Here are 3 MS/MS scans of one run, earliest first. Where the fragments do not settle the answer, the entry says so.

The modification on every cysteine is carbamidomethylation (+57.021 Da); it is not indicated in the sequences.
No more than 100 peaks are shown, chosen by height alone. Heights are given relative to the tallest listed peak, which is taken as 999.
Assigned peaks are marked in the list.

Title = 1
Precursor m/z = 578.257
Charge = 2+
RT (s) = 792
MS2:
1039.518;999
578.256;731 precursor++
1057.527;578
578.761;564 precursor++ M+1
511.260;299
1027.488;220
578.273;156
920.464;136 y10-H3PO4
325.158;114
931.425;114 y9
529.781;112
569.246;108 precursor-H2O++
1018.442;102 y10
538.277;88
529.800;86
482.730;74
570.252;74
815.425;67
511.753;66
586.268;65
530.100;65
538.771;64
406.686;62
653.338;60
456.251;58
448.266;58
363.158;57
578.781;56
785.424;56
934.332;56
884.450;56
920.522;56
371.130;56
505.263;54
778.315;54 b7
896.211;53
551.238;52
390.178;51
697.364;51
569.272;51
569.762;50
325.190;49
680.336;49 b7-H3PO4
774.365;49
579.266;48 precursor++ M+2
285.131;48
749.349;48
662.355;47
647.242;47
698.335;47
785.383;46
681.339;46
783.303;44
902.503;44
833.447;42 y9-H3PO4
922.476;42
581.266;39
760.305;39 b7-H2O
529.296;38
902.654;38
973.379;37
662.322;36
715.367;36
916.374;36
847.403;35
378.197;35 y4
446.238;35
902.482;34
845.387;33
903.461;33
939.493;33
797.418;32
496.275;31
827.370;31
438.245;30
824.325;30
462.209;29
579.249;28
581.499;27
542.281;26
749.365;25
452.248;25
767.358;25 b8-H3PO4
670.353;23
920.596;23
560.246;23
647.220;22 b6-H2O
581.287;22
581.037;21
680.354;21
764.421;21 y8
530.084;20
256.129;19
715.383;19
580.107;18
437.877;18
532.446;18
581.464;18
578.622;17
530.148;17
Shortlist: {"HSS[+79.9663]SVSLSSGK": 0.55, "HSSS[+79.9663]VSLSSGK": 0.20, "HS[+79.9663]SSVSLSSGK": 0.10}
The doubt is over which residue is modified.
Source protein: SLAIN motif-containing protein 1 (SLAIN1, Q8ND83); Precursor neutral mass: 1154.499 Da

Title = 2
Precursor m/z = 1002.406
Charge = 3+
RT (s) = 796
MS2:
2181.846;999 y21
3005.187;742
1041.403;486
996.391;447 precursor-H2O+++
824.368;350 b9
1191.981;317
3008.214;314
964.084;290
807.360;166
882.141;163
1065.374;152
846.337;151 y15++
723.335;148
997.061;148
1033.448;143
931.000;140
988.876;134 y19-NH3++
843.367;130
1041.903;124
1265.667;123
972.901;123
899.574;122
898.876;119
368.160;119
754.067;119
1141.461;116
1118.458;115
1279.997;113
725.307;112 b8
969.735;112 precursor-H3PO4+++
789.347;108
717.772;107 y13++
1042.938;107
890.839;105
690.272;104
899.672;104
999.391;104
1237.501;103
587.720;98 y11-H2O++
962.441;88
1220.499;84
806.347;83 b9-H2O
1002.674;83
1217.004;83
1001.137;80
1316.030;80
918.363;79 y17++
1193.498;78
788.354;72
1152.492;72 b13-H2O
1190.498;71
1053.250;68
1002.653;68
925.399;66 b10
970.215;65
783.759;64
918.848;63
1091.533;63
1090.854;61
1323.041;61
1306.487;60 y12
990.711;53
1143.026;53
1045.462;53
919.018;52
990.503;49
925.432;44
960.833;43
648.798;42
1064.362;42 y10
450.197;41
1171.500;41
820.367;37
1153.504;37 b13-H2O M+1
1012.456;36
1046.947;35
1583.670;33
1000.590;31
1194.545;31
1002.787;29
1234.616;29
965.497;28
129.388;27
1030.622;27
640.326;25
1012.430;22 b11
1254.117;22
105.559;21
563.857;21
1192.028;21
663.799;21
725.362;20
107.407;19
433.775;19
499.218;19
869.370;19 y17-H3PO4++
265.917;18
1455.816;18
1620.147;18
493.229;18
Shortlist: {"SSSTSSSTVTSSAGSEQQNQSSSGSES[+79.9663]TDK": 0.25, "SSSTSSSTVTSSAGSEQQNQSSSGS[+79.9663]ESTDK": 0.20, "SSSTSSSTVTSSAGSEQQNQSS[+79.9663]SGSESTDK": 0.15, "SSSTSSSTVTSSAGSEQQNQS[+79.9663]SSGSESTDK": 0.10}
The doubt is over which residue is modified.
Precursor neutral mass: 3004.196 Da

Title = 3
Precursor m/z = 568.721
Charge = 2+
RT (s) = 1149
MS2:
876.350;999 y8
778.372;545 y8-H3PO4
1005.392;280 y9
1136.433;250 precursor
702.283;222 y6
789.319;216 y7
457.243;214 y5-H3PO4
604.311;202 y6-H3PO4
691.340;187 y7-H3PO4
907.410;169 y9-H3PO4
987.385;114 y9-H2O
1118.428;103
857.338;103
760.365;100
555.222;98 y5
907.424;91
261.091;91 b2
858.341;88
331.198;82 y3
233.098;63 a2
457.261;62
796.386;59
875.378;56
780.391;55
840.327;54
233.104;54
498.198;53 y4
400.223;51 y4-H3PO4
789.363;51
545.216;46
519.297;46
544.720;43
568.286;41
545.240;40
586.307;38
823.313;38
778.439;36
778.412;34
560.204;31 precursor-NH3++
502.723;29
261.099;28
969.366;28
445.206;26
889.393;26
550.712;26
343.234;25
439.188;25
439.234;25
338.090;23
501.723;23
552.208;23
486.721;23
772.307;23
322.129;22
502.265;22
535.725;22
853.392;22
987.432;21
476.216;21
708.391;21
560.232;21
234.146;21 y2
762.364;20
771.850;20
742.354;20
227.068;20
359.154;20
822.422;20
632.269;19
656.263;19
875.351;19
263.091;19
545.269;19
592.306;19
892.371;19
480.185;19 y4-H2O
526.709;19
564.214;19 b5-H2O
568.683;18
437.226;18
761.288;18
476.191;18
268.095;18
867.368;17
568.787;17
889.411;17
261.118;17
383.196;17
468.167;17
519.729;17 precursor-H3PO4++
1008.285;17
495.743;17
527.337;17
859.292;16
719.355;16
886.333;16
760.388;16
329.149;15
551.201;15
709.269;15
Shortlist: {"MESSFGS[+79.9663]PSK": 0.99}
Mods: phosphorylation on S7; Formula: C44H70N11O20PS; Source protein: Activating transcription factor 7-interacting protein 1 (ATF7IP, Q6VMQ6); Precursor neutral mass: 1135.427 Da

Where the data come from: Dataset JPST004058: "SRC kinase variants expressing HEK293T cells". Taxon: Homo sapiens. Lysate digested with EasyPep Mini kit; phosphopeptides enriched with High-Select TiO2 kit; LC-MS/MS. Sample conditions: strain: HEK293T; material: cell lysate; extract: TiO2 phosphopeptide enrichment. Proteolysis: trypsin.